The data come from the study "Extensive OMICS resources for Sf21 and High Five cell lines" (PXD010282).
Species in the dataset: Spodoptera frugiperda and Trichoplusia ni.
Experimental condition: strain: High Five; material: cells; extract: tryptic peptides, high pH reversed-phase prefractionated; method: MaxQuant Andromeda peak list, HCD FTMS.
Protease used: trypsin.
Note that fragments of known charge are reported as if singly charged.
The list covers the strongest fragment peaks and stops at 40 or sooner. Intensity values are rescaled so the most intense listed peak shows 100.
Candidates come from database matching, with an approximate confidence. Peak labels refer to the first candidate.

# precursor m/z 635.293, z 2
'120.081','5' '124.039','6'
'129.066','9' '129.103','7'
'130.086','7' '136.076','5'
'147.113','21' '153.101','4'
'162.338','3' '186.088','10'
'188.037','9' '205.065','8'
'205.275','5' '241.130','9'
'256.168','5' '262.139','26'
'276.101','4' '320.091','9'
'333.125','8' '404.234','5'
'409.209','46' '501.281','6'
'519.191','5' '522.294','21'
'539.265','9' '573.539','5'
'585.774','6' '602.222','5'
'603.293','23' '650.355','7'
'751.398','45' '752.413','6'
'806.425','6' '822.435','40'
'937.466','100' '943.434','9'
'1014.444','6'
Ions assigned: 147.11 (y1 +K), 262.14 (y2 +D), 409.21 (y3 +F), 522.29 (y4 +L), 650.36 (y5 +Q), 751.40 (y6 +T), 822.44 (y7 +A), 937.47 (y8 +D), 129.07 (b2 +GA), 186.09 (b3 +G), 333.13 (b4 +M[Oxidation]), 519.19 (b6 +DA), 129.10 (y1-H2O), 130.09 (y1-NH3), 602.22 (b7-H2O), 603.29 (p-CH4SO^2), 205.07 (GM[Oxidation] internal), 276.10 (AGM[Oxidation] internal), 320.09 (GM[Oxidation]D internal), 120.08 (Imm-F)
Peptide matches: {"GAGM[Oxidation]DATQLFDK": "99%"}
Elemental formula: C53H84N14O20S
Calculated monoisotopic mass: 1268.5707 Da
Explained intensity: 80%
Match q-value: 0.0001
Neutral mass: 1268.571 Da
Order taken from the database: G1-A2